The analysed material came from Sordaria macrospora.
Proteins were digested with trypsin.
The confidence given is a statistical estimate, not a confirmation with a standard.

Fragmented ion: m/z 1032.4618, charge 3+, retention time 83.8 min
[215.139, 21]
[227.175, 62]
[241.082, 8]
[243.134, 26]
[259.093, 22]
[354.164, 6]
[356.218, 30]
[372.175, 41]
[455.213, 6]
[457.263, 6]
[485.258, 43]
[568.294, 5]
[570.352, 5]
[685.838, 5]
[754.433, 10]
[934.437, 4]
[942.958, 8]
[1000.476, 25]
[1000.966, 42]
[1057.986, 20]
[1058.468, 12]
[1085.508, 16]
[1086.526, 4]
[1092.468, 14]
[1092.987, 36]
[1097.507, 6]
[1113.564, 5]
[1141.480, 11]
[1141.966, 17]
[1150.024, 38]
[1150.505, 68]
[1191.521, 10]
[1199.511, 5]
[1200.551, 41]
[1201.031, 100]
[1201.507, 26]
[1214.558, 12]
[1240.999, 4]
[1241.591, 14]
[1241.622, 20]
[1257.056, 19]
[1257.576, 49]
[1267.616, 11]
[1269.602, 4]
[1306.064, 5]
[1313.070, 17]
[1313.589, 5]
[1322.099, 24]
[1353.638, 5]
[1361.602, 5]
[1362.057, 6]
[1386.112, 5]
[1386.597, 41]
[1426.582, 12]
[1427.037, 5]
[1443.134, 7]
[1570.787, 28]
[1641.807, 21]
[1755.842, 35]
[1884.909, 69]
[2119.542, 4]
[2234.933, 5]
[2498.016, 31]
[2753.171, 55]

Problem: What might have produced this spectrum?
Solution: ILEELTDS[Phospho]DDENASLEGATEEYFLRR - confident, 98%

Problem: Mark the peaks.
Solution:
ion	m/z
internal LT	215.14
b2	227.18
internal EE-H2O	241.08
internal LE	243.13
internal EE	259.09
internal LEE-H2O	354.16
b3	356.22
internal LEE	372.18
a4	457.26
b4	485.26
y11²⁺	685.84
y5	754.43
y16-NH3²⁺	934.44
y16²⁺	942.96
y17²⁺	1000.48
y18²⁺	1057.99
y8	1113.56
y19²⁺	1141.48
y20-H3PO4²⁺	1150.02
y21-NH3²⁺	1241.00
y10	1241.62
y22-H3PO4²⁺	1257.06
y22²⁺	1306.06
y11-NH3	1353.64
y23-NH3²⁺	1362.06
y24-H3PO4²⁺	1386.11
y24-NH3²⁺	1426.58
y13	1570.79
y14	1641.81
y15	1755.84
y16	1884.91
y21	2498.02